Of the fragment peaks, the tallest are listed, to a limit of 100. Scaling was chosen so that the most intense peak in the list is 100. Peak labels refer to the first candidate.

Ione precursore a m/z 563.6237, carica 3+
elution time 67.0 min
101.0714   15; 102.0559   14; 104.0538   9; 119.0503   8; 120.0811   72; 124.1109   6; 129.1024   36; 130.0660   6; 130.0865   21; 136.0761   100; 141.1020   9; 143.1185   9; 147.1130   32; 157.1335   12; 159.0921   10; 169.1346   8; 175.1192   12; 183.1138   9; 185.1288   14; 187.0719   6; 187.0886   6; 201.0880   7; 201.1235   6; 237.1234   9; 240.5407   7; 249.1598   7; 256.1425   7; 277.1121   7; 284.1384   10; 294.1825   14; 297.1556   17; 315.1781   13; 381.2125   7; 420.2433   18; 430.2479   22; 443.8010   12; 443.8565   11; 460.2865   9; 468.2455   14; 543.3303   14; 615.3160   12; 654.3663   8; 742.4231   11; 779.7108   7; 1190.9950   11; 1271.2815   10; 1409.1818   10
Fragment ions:
147.1130 y1 +K
294.1825 y2 +F
381.2125 y3 +S
468.2455 y4 +S
615.3160 y5 +F
185.1288 b2 +IA
129.1024 y1-H2O
130.0865 y1-NH3
157.1335 a2
187.0719 AD internal
201.0880 EA internal
102.0559 imm. E
120.0811 imm. F
136.0761 imm. Y
Putative peptide: IAADEANIYLFSSFK, good
Modifications: none
Formula: C79H117N17O24
Calculated monoisotopic mass: 1687.8457 Da
Precursor mass error: +2.1 ppm
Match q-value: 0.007

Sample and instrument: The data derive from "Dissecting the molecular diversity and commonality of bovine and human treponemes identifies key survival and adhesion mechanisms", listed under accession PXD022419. Conditions of this sample: material: cell pellet. The enzyme used for digestion was trypsin. The instrument was Q Exactive.